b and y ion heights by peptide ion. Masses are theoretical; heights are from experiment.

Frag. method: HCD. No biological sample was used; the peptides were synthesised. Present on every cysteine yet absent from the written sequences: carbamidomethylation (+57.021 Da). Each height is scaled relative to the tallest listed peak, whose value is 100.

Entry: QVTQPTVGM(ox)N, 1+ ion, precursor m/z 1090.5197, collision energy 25
133.061 [1%] (y1)
228.134 [3%] (b2)
280.096 [2%] (y2)
329.182 [2%] (b3)
337.118 [4%] (y3)
436.186 [6%] (y4)
457.241 [6%] (b4)
554.293 [1%] (b5)
634.286 [100%] (y6)
655.341 [6%] (b6)
754.409 [15%] (b7)
762.345 [7%] (y7)
811.431 [2%] (b8)
863.393 [6%] (y8)
958.466 [7%] (b9)
962.461 [1%] (y9)

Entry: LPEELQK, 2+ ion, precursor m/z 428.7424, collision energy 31
147.113 [13%] (y1)
211.144 [6%] (b2)
275.171 [3%] (y2)
340.187 [1%] (b3)
372.200 [100%] (y6 2+)
388.255 [4%] (y3)
469.229 [6%] (b4)
517.298 [7%] (y4)
582.313 [1%] (b5)
646.341 [17%] (y5)
743.393 [35%] (y6)

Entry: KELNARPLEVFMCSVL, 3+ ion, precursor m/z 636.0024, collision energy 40
132.102 [48%] (y1)
231.170 [15%] (y2)
243.140 [6%] (b4 2+)
258.145 [8%] (b2)
356.709 [2%] (b6 2+)
371.229 [8%] (b3)
461.777 [4%] (b8 2+)
526.298 [67%] (b9 2+)
556.309 [2%] (b5)
575.833 [100%] (b10 2+)
649.367 [58%] (b11 2+)
712.410 [10%] (b6)
714.887 [6%] (b12 2+)
922.547 [3%] (b8)
1051.589 [25%] (b9)
1150.658 [18%] (b10)
1297.726 [7%] (b11)
1428.767 [2%] (b12)